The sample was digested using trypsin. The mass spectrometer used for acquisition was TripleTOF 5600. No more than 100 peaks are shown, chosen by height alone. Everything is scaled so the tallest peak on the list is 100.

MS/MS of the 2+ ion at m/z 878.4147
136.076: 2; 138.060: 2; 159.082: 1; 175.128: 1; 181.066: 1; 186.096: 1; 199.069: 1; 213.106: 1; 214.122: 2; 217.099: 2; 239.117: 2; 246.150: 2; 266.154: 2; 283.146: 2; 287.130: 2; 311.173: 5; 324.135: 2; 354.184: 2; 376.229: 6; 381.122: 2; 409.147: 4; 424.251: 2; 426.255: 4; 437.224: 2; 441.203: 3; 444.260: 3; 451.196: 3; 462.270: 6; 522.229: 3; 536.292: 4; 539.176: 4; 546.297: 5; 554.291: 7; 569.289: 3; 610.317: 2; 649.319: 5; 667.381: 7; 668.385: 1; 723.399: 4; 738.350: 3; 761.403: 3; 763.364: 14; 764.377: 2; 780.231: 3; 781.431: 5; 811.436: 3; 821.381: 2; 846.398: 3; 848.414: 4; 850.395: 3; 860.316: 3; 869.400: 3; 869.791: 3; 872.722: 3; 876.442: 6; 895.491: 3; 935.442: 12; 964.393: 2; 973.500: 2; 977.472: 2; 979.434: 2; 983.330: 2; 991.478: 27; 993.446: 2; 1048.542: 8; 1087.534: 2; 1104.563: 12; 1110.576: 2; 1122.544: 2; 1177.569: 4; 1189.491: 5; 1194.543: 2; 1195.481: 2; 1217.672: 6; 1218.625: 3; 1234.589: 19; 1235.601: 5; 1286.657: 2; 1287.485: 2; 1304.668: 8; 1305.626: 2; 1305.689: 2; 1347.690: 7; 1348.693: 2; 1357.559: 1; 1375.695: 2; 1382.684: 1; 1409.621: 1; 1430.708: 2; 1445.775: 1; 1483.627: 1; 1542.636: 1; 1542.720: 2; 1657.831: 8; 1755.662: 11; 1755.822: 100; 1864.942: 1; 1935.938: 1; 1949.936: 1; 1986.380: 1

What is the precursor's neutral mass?
1754.815 Da; that is (m/z − 1.00728) times 2.

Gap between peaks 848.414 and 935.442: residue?
For a gap of 87.028, the match is serine (S), with residue mass 87.032.

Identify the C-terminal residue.
Arginine [R].

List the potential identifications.
* S(+79.97)IQIGEISSSQGGSVAR	almost certain, 99%

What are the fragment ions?
- b3-H3PO4, 311.17
- b3, 409.15
- b4-H3PO4, 424.25
- b4, 522.23
- y6, 546.30
- b6-H3PO4, 610.32
- b7-H3PO4, 723.40
- y8, 761.40
- b7, 821.38
- y9, 848.41
- precursor-H2O²⁺, 869.40
- y10, 935.44
- y11, 1048.54
- y12, 1177.57
- y13, 1234.59
- y13 M+1, 1235.60
- y14, 1347.69
- y14 M+1, 1348.69
- precursor, 1755.82